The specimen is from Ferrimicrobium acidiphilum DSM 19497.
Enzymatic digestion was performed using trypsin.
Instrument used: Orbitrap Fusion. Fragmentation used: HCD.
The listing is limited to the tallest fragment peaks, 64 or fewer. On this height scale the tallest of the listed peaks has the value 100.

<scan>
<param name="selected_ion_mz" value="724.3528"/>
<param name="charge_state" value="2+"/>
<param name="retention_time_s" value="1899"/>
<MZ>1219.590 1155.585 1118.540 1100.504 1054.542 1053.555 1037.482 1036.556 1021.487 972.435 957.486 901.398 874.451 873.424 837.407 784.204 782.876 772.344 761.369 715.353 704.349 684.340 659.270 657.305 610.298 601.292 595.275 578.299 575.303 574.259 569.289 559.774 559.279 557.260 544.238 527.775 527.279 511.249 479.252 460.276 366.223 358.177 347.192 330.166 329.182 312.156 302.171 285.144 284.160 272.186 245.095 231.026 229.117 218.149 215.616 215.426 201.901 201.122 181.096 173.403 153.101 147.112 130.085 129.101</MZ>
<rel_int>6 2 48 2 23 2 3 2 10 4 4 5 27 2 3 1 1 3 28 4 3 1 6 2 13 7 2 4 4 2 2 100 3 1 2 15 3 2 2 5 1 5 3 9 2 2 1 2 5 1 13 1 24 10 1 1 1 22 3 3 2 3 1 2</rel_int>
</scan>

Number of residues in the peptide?
13 residues in total.

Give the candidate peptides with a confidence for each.
DLTPM(ox)IGQ(deam)DIEAK (0.99)

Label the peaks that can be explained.
129.101 (y1-H2O), 130.085 (y1-NH3), 147.112 (y1), 201.122 (a2), 218.149 (y2), 229.117 (b2), 245.095 (int PM(ox)), 302.171 (a3), 312.156 (b3-H2O), 329.182 (y3-H2O), 330.166 (b3), 347.192 (y3), 358.177 (int PM(ox)I), 460.276 (y4), 479.252 (y9-CH4SO++), 511.249 (y9++), 527.775 (y10-CH4SO++), 559.774 (y10++), 574.259 (b5), 575.303 (y5), 578.299 (y11-CH4SO++), 601.292 (y11-H2O++), 610.298 (y11++), 659.270 (int PM(ox)IGQ(deam)D), 704.349 (y6), 715.353 (parent-H2O++), 761.369 (y7), 874.451 (y8), 957.486 (y9-CH4SO), 1021.487 (y9), 1054.542 (y10-CH4SO), 1118.540 (y10), 1155.585 (y11-CH4SO), 1219.590 (y11)

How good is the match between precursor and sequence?
The theoretical value, m/z 724.3529, yields a relative error of -0.1 ppm.

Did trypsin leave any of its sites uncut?
Missed cleavages: none.

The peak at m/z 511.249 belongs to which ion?
Ion y9++ is the peak at m/z 511.249: the last 9 residues (MIGQDIEAK), charge 2+.